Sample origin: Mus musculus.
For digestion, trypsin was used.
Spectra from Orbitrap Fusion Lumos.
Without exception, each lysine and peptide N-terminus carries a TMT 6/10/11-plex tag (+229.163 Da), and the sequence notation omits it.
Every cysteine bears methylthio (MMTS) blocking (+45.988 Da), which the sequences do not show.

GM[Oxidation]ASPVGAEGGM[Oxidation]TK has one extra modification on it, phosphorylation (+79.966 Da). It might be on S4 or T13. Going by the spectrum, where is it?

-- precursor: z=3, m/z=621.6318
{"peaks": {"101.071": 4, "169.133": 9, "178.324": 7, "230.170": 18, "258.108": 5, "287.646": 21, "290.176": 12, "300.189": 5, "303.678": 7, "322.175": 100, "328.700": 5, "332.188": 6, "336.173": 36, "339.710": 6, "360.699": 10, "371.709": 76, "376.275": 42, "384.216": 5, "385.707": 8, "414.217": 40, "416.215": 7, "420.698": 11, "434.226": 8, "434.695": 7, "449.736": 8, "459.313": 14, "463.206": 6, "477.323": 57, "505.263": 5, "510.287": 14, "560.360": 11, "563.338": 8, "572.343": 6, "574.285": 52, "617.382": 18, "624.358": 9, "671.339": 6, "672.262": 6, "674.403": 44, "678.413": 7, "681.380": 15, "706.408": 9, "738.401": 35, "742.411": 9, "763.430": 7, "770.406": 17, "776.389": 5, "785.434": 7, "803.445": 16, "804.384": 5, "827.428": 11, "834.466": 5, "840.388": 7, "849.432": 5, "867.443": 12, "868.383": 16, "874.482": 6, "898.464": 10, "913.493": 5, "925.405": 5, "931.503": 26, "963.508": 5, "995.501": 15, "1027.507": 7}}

The site of modification is S4; the peptide is GM[Oxidation]AS[Phospho]PVGAEGGM[Oxidation]TK. Ion(s) y2 at 477.323, y5 at 738.401 and b6 at 868.383: match for S4, no match for T13.

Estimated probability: 99%
Assignments:
230.170  tag ion
258.108  internal GAE
303.678  y3-H2O++
332.188  y4-H2O++
360.699  y5-H2O++
376.275  y1
416.215  b2-H2O
434.226  b2
459.313  y2-H2O
477.323  y2
505.263  b3
560.360  y3-CH4SO
574.285  b4-H3PO4
617.382  y4-CH4SO
624.358  y3
671.339  b5-H3PO4
672.262  b4
674.403  y5-CH4SO
681.380  y4
738.401  y5
770.406  b6-H3PO4
803.445  y6-CH4SO
804.384  b6-CH4SO
827.428  b7-H3PO4
840.388  a6
849.432  y6-H2O
867.443  y6
868.383  b6
874.482  y7-CH4SO
898.464  b8-H3PO4
925.405  b7
931.503  y8-CH4SO
995.501  y8
1027.507  b9-H3PO4